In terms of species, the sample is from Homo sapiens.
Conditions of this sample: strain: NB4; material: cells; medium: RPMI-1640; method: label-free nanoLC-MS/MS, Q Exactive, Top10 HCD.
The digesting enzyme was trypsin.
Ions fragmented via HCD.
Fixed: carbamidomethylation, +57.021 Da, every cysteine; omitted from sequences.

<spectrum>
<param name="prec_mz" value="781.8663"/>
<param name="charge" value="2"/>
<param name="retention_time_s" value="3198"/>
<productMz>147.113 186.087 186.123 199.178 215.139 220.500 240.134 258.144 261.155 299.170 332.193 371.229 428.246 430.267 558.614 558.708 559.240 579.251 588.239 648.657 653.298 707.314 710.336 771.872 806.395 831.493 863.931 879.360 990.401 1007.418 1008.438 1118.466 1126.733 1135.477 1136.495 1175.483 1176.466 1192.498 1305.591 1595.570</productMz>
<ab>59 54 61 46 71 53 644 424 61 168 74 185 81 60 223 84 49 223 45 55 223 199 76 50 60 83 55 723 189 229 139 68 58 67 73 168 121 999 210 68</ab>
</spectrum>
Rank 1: [+43.0058]-TIIGQQGDQSCANK
Confidence: very strong
Mods: carbamylation on the N-terminus; Formula: C61H103N21O25S; Monoisotopic mass: 1561.7155 Da; Intensity explained: 78%; From protein: Replication factor C subunit 1 (RFC1, P35251); Organism: Homo sapiens
Marked peaks:
- 147.113: y1+
- 186.087: internal GQ
- 240.134: b2-H2O+
- 258.144: b2+
- 261.155: y2+
- 299.170: internal IGQ
- 332.193: y3+
- 371.229: b3+
- 428.246: b4+
- 559.240: y10-H2O++
- 579.251: y5+
- 588.239: y11-NH3++
- 653.298: y12++
- 707.314: y6+
- 879.360: y8+
- 990.401: y9-NH3+
- 1007.418: y9+
- 1118.466: y10-NH3+
- 1135.477: y10+
- 1175.483: y11-NH3+
- 1192.498: y11+
- 1305.591: y12+